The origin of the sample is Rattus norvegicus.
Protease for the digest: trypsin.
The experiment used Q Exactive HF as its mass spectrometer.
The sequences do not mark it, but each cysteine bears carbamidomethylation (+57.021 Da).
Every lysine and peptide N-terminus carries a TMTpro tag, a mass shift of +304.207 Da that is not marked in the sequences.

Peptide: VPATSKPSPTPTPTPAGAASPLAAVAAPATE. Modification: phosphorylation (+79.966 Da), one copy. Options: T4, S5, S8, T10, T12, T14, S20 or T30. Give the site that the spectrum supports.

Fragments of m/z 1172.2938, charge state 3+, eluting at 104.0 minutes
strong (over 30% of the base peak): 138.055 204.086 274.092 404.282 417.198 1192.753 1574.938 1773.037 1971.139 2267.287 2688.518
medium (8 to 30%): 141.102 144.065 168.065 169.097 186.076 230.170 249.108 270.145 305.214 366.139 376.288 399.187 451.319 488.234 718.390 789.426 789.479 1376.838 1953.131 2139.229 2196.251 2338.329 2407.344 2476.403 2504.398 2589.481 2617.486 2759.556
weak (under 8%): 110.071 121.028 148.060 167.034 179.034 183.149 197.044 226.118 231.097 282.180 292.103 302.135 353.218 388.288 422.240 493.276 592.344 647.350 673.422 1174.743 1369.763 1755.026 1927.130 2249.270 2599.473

The ion evidence from b14 at 1971.139, b16 at 2139.229 and b18 at 2267.287 matches a modified S20 and not a modification on T14. The ion evidence from b12 at 1773.037, b14 at 1971.139 and b18 at 2267.287 matches a modified S20 and not a modification on T12. When tested against b10 at 1574.938, b12 at 1773.037 and b14 at 1971.139, the placement at S20 holds and the placement at T10 does not. The modification is assigned to S20: VPATSKPSPTPTPTPAGAAS(+79.97)PLAAVAAPATE.

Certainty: 0.99
Marked peaks: 141.102 [internal-PA-CO], 148.060 [y1], 169.097 [internal-PA], 226.118 [internal-PAG], 231.097 [y2-H2O], 249.108 [y2], 270.145 [internal-PAT], 282.180 [internal-PLA], 302.135 [y3-H2O], 305.214 [cleaved tag], 353.218 [internal-PLAA], 376.288 [a1], 399.187 [y4-H2O], 404.282 [b1], 417.198 [y4], 488.234 [y5], 673.422 [b4], 789.479 [internal-PATSK], 1174.743 [b6-H2O], 1192.753 [b6], 1376.838 [b8], 1574.938 [b10], 1755.026 [b12-H2O], 1773.037 [b12], 1953.131 [b14-H2O], 1971.139 [b14], 2139.229 [b16], 2196.251 [b17], 2249.270 [b18-H2O], 2267.287 [b18], 2338.329 [b19], 2407.344 [b20-H3PO4], 2504.398 [b21-H3PO4], 2617.486 [b22-H3PO4], 2688.518 [b23-H3PO4], 2759.556 [b24-H3PO4]